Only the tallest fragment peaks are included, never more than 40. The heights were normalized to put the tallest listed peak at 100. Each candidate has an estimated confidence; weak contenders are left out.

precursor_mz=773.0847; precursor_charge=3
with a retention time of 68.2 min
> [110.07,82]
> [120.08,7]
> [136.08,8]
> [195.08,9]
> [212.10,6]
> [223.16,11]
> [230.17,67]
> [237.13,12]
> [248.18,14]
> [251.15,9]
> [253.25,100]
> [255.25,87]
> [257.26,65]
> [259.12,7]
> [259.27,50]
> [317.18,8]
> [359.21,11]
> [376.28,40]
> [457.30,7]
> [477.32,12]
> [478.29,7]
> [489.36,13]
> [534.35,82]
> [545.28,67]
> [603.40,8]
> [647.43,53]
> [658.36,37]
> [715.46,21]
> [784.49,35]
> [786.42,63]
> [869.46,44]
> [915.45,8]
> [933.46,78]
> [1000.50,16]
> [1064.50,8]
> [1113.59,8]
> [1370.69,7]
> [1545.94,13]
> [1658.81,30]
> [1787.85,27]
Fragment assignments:
mz,ion
110.07,imm. H
223.16,HL-CO internal
230.17,tag ion
237.13,VH internal
251.15,HL internal
359.21,b1
376.28,y1
477.32,y2
534.35,y3
545.28,b3
647.43,y4
658.36,b4
784.49,y5
786.42,b5
869.46,b6-CH4SO
915.45,b6-H2O
933.46,b6
1000.50,b7-CH4SO
1064.50,b7
1113.59,b8-CH4SO
1370.69,b11-CH4SO
Leading candidate: [+229.1629]-EADIQM[+15.9949]MLAADVHLGTK[+229.1629] - 0.98
Modifications: a TMT 6/10/11-plex tag on the N-terminus, oxidation on M6 and a TMT 6/10/11-plex tag on K17 | Theoretical neutral mass: 2316.2223 Da | Matched intensity: 61% | Cleavages seen: 11 of 16 | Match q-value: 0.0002 | Neutral mass: 2316.232 Da | Order not shown by the fragments: A2-D3, L8-V12

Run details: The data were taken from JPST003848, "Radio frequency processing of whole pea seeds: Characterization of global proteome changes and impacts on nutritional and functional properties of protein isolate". Sample from Lathyrus oleraceus subsp. oleraceus. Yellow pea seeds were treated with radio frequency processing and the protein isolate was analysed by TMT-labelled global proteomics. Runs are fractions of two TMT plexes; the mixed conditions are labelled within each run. The sample: material: seed protein isolate. Digestion: trypsin. Instrument: Q Exactive.